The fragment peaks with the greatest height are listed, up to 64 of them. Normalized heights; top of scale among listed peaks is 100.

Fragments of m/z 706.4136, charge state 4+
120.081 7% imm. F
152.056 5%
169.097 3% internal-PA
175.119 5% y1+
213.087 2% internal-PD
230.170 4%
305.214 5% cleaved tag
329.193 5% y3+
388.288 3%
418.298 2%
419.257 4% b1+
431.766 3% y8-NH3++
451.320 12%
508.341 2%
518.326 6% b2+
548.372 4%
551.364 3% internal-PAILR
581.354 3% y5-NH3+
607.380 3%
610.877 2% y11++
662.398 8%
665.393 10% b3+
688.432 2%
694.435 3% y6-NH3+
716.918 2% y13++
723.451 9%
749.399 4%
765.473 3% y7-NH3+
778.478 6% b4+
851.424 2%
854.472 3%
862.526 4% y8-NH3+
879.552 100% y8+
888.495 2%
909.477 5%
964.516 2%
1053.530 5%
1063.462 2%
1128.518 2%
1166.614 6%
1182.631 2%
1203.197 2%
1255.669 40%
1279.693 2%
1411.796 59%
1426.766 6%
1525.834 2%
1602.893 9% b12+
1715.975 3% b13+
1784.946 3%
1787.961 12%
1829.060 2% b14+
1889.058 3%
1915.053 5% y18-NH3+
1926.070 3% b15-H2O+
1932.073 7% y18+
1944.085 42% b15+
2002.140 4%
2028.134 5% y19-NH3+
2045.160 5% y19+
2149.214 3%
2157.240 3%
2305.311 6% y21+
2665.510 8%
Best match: [+304.2071]-NVFIIGATNRPDIIDPAILRPGR - firm, 99%
Molecular formula: C121[13C]7H213N35[15N]2O34
Monoisotopic mass: 2821.6251 Da
Precursor mass error: +0.1 ppm
Share of listed intensity explained: 53%
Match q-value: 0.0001
Source protein: Transitional endoplasmic reticulum ATPase (Vcp, Q01853)
Species: Mus musculus
Neutral mass: 2821.625 Da
Order not shown by the fragments: G6-R10, P11-D12, P16-R20, P21-G22

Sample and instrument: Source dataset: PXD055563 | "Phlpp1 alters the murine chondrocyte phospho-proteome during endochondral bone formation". Species of origin: Mus musculus. Experimental condition: material: chondrocytes; extract: phosphopeptide enriched (Fe-NTA); fraction: 05. The digestion used trypsin. These spectra were measured on Orbitrap Fusion Lumos.